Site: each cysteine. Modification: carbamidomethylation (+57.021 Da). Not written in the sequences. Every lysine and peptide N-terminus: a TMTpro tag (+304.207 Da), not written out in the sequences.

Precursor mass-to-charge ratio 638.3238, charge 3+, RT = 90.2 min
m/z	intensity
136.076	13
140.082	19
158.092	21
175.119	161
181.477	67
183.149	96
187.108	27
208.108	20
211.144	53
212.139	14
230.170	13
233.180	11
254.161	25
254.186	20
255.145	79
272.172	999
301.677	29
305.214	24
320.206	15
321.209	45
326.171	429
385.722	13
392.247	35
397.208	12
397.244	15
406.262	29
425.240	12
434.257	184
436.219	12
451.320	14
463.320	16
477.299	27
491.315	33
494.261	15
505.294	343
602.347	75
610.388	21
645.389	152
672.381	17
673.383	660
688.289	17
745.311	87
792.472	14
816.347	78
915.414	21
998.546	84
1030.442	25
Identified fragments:
| m/z | ion |
|---|---|
| 272.172 | y2 |
| 673.383 | b4 |
| 326.171 | int. PLD |
| 505.294 | b2 |
| 434.257 | b1 |
| 175.119 | y1 |
| 645.389 | a4 |
| 183.149 | int. PL-28 |
| 745.311 | y7 |
| 998.546 | b7 |
| 255.145 | y2-17 |
| 816.347 | y8 |
| 602.347 | b3 |
| 211.144 | int. PL |
| 406.262 | a1 |
| 477.299 | a2 |
| 254.161 | y2-18 |
| 1030.442 | y10 |
| 305.214 | intact tag |
| 158.092 | y1-17 |
| 915.414 | y9 |
| 688.289 | y6 |
| 494.261 | int. PAPLD |
| 397.208 | int. APLD |
| 425.240 | int. PLDV |
Possible identities:
1. EAPAPLDVAGGEDDPR [confident]
Modifications: only the fixed ones
Calculated mass: 1911.9499 Da
Matched intensity: 89%
Backbone bonds with an ion: 11 of 15
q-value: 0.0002
Measured neutral mass: 1911.950 Da
Stretches of unproven order: P5-L6, G11-D14

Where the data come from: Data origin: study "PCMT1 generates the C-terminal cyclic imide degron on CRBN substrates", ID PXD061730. Species in the dataset: Homo sapiens and Mus musculus. Recorded for this sample: run type: fraction series; material: hippocampus; tmt channels: wild type and Crbn knockout mice (4 each); fraction: 4. The digesting enzyme was trypsin. Which instrument and fragmentation? Orbitrap Eclipse and HCD.